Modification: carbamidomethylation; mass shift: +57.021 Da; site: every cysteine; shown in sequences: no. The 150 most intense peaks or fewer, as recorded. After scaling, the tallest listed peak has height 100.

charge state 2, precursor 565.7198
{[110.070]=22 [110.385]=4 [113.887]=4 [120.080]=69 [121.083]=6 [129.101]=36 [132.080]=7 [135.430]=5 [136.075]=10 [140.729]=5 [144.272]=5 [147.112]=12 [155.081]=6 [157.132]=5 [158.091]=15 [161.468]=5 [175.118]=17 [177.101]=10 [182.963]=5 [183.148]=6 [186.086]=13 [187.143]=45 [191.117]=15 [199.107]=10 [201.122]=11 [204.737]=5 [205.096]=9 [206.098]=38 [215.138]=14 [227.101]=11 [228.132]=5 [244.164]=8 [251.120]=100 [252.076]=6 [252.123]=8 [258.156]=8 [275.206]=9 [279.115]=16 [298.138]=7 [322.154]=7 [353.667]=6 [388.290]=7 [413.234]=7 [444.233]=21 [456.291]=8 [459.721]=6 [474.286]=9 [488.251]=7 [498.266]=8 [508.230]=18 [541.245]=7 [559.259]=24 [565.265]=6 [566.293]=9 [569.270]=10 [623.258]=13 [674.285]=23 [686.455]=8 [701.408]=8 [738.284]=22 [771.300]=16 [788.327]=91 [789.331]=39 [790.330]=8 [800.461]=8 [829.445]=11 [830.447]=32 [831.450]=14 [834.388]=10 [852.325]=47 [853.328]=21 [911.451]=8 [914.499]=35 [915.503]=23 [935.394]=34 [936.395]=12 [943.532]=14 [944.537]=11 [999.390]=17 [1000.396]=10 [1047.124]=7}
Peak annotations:
Imm-F	120.080
Imm-F isotope	121.083
y1-NH3	158.091
y1	175.118
a2	251.120
a2 isotope	252.123
y2-CH4SO	258.156
b2	279.115
y2	322.154
y3-CH4SO	444.233
y3	508.230
y4-CH4SO	559.259
y4	623.258
y5-CH4SO	674.285
y5	738.284
y6-CH4SO	788.327
y6-CH4SO isotope	789.331
y6-CH4SO 2nd isotope	790.330
y6	852.325
y6 isotope	853.328
y7-CH4SO	935.394
y7-CH4SO isotope	936.395
y7	999.390
y7 isotope	1000.396
Possible identities:
1. MFNDDWM[+15.9949]R, probability 99%
Chemical formula: C48H67N13O15S2
Theoretical neutral mass: 1129.4321 Da
Share of listed intensity explained: 50%
Bonds covered: 7 of 7
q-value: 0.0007
Protein's organism: Flavobacterium johnsoniae
Observed mass: 1129.425 Da

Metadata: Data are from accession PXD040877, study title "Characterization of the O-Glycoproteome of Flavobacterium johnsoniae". Taxonomy: Flavobacterium johnsoniae UW101. Experimental condition: strain: UW101; material: soluble fraction; extract: SDS-PAGE gel bands, trypsin digest. Peptides were generated by digestion with trypsin. Instrument | Orbitrap Fusion Lumos.